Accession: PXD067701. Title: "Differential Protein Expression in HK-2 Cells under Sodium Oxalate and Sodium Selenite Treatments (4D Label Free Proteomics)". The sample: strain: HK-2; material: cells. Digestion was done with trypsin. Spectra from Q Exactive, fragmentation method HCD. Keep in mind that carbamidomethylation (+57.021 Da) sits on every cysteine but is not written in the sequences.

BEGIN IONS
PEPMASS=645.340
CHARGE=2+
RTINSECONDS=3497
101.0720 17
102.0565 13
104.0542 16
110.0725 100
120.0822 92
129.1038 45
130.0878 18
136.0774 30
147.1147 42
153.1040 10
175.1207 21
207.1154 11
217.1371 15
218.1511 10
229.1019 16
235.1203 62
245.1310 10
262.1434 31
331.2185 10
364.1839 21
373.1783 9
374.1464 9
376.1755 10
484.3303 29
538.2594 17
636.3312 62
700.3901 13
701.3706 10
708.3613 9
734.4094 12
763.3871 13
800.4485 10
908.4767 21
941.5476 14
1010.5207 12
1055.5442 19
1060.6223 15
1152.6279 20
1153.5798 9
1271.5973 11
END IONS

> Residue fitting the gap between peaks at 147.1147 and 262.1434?
Here the gap is 115.0287, a match for aspartate (D) with its residue mass of 115.0269.

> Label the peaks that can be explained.
immonium H = 110.0725, immonium F = 120.0822, b2 = 235.1203, precursor-H2O++ = 636.3312, y1-H2O = 129.1038, y1 = 147.1147, y2 = 262.1434, b3-H2O = 364.1839, y8 = 908.4767, y9 = 1055.5442, y1-NH3 = 130.0878, y4 = 538.2594, internal PF-CO = 217.1371, immonium E = 102.0565, b9-H2O = 1010.5207, b7-H2O = 734.4094, internal PF = 245.1310, y3-H2O = 373.1783, y6 = 708.3613

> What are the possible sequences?
1. HPFSLAVFEDK (prob. 99%)

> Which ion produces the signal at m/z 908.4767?
That peak, m/z 908.4767, is y8: the last 8 residues (SLAVFEDK), charge 1+.

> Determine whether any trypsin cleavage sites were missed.
None were missed.